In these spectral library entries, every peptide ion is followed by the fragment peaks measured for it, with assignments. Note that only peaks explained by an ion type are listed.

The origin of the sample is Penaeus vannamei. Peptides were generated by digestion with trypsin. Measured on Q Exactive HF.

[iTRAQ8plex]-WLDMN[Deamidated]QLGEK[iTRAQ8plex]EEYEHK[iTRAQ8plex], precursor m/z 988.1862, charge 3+
110.07=492 (Imm-H)
136.08=356 (Imm-Y)
451.31=999 (y1)
463.29=205 (a1)
491.29=583 (b1)
588.37=318 (y2)
604.38=237 (b2)
717.42=126 (y3)
719.40=440 (b3)
785.94=112 (y7++)
850.45=114 (b4)
878.98=126 (y9++)
880.49=143 (y4)
965.47=313 (b5)
982.52=126 (precursor-NH3+++)
991.02=116 (y11-NH3++)
999.52=242 (y11++)
1093.53=172 (b6)
1138.56=125 (y6)
1188.10=109 (b14++)
1236.63=107 (y15++)
1392.68=132 (b9)
Certainty: 98%

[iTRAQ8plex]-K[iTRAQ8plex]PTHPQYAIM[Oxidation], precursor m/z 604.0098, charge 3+
102.06=121 (y1-CH4SO)
110.07=967 (Imm-H)
136.08=167 (Imm-Y)
166.05=999 (y1)
279.14=352 (y2)
305.21=472 (cleaved tag)
369.26=560 (b1++)
468.31=130 (b3++)
527.83=121 (b4-H2O++)
536.84=852 (b4++)
649.39=392 (b6++)
730.92=234 (b7++)
737.51=280 (b1)
766.44=247 (b8++)
1072.68=97 (b4)
Certainty: 99%

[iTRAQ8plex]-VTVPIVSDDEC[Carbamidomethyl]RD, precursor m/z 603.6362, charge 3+
102.06=178 (Imm-E)
112.09=154 (Imm-R-NH3)
404.27=894 (b1)
450.18=254 (y3)
487.31=981 (b2-H2O)
505.32=999 (b2)
576.39=319 (a3)
579.22=244 (y4)
586.38=590 (b3-H2O)
694.24=335 (y5)
809.27=214 (y6)
814.52=364 (b5)
896.30=643 (y7)
995.37=659 (y8)
1205.52=152 (y10)
Certainty: 99%

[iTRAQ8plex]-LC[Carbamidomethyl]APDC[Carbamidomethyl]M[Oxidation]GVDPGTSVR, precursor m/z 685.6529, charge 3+
133.04=88 (Imm-C(cam))
175.12=151 (y1)
299.67=22 (y6-H2O++)
304.13=23 (int. M[Oxidation]GV)
308.67=87 (y6++)
361.22=26 (y3)
373.12=54 (int. PDC[Carbamidomethyl])
390.30=28 (a1)
418.29=307 (b1)
519.29=55 (y5)
550.32=30 (a2)
578.32=183 (b2)
599.31=28 (y6-NH3)
616.34=999 (y6)
621.37=63 (a3)
649.36=338 (b3)
731.37=147 (y7)
830.44=24 (y8)
861.44=120 (b5)
887.46=98 (y9)
1021.46=46 (b6)
Certainty: 99%

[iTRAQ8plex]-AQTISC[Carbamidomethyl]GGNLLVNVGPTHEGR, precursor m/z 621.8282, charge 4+
101.07=148 (Imm-Q)
102.05=91 (Imm-E)
110.07=999 (Imm-H)
133.04=157 (Imm-C(cam))
158.09=93 (y1-NH3)
175.12=282 (y1)
232.14=104 (y2)
376.24=357 (b1)
504.30=285 (b2)
605.35=496 (b3)
696.35=121 (y6)
753.36=451 (y7)
852.43=136 (y8)
966.48=311 (y9)
1065.54=172 (y10)
1178.63=162 (y11)
Certainty: 99%

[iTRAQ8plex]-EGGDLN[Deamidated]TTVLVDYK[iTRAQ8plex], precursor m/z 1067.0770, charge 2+
136.08=123 (Imm-Y)
229.12=91 (int. DL)
328.19=74 (int. LVD)
406.26=62 (a1)
434.25=755 (b1)
451.31=510 (y1)
491.27=230 (b2)
530.27=50 (b3-H2O)
548.29=128 (b3)
614.37=829 (y2)
663.32=999 (b4)
729.40=295 (y3)
776.40=429 (b5)
793.43=79 (y11++)
828.47=146 (y4)
873.42=68 (b6-H2O)
891.43=945 (b6)
941.56=122 (y5)
974.46=48 (b7-H2O)
992.48=137 (b7)
1058.06=124 (precursor-H2O++)
1058.57=81 (precursor-NH3++)
1075.52=147 (b8-H2O)
1093.53=109 (b8)
1141.68=50 (y7)
1174.58=72 (b9-H2O)
1192.60=177 (b9)
1242.72=188 (y8)
1305.69=147 (b10)
1357.75=114 (y9)
1404.76=44 (b11)
1519.78=156 (b12)
Certainty: 99%